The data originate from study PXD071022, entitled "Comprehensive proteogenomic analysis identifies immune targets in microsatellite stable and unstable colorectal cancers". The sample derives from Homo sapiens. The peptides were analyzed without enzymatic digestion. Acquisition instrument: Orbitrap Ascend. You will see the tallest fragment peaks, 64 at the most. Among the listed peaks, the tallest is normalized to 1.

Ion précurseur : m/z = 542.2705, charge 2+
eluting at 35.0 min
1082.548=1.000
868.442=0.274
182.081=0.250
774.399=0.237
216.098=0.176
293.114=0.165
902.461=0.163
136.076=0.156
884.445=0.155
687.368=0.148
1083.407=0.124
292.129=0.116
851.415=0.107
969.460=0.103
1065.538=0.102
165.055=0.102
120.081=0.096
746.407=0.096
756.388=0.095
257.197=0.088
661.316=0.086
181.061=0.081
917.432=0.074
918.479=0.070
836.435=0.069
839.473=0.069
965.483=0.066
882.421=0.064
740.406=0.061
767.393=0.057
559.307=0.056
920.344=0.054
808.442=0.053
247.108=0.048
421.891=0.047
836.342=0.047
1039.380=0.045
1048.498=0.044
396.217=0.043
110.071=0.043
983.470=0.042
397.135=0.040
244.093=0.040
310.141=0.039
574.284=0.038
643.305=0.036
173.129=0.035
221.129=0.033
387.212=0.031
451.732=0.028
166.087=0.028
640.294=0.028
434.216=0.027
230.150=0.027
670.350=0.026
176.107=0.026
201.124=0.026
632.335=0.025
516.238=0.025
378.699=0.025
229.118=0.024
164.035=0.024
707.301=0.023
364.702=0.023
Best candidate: SQTKESLQY
Estimated confidence: 99%
Molecular formula: C46H74N12O18
Error: +1.9 ppm
Intensity explained: 41%
Cleavages seen: 6 of 8
Protein match: E3 ubiquitin-protein ligase TRIP12 (TRIP12, Q14669)
Protein positions: 1767-1775
Taxon: Homo sapiens
Order not fixed by the main ion series: S1-Q2, K4-E5
Annotated peaks:
| m/z | ion |
|---|---|
| 136.076 | immonium Y |
| 182.081 | y(1) |
| 216.098 | b(2) |
| 292.129 | y(2)-H2O |
| 293.114 | y(2)-NH3 |
| 310.141 | y(2) |
| 378.699 | b(7)-H2O++ |
| 451.732 | b(8)++ |
| 574.284 | b(5) |
| 643.305 | b(6)-H2O |
| 661.316 | b(6) |
| 746.407 | a(7) |
| 756.388 | b(7)-H2O |
| 767.393 | y(6) |
| 774.399 | b(7) |
| 851.415 | y(7)-NH3 |
| 868.442 | y(7) |
| 884.445 | b(8)-H2O |
| 902.461 | b(8) |
Likely also present: DQVSRLHEV, 2+, precursor 541.78. Ions: b(2) 244.093, y(6) 740.406, b(7) 836.435, y(7) 839.473, b(8) 965.483